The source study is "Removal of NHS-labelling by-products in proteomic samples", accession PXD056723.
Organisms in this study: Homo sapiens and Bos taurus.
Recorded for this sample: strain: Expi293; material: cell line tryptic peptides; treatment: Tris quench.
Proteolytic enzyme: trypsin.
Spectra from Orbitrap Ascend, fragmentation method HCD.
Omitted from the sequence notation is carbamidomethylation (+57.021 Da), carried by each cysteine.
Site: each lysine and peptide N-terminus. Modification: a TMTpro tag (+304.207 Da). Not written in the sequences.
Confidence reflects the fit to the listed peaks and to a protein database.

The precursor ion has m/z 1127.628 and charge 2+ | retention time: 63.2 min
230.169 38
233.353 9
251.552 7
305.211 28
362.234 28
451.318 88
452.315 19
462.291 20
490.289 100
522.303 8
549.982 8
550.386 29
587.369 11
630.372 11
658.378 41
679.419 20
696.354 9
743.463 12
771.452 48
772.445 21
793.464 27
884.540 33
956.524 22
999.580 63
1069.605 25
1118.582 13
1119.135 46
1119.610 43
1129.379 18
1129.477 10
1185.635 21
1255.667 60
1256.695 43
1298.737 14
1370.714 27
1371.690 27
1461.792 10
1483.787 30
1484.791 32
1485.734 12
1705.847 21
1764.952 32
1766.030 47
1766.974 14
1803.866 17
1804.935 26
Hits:
1) GQPAIIDGELYNEVK	99%
PTMs: only the fixed ones; Monoisotopic mass: 2253.2502 Da; Explained intensity: 66%; Bonds covered: 12 of 14; Source protein: Nuclear migration protein nudC (NUDC, Q9Y266); Observed mass: 2253.241 Da
Labelled peaks:
230.169 38 ?
233.353 9 ?
251.552 7 ?
305.211 28 cleaved tag
362.234 28 b1
451.318 88 y1
452.315 19 ?
462.291 20 a2
490.289 100 b2
522.303 8 ?
549.982 8 ?
550.386 29 y2
587.369 11 ?
630.372 11 ?
658.378 41 b4
679.419 20 y3
696.354 9 ?
743.463 12 a5
771.452 48 b5
772.445 21 ?
793.464 27 y4
884.540 33 b6
956.524 22 y5
999.580 63 b7
1069.605 25 y6
1118.582 13 ?
1119.135 46 prec-NH3^2+
1119.610 43 ?
1129.379 18 ?
1129.477 10 ?
1185.635 21 b9
1255.667 60 y8
1256.695 43 ?
1298.737 14 b10
1370.714 27 y9
1371.690 27 ?
1461.792 10 b11
1483.787 30 y10
1484.791 32 y10 iso1
1485.734 12 ?
1705.847 21 ?
1764.952 32 y13
1766.030 47 ?
1766.974 14 ?
1803.866 17 ?
1804.935 26 ?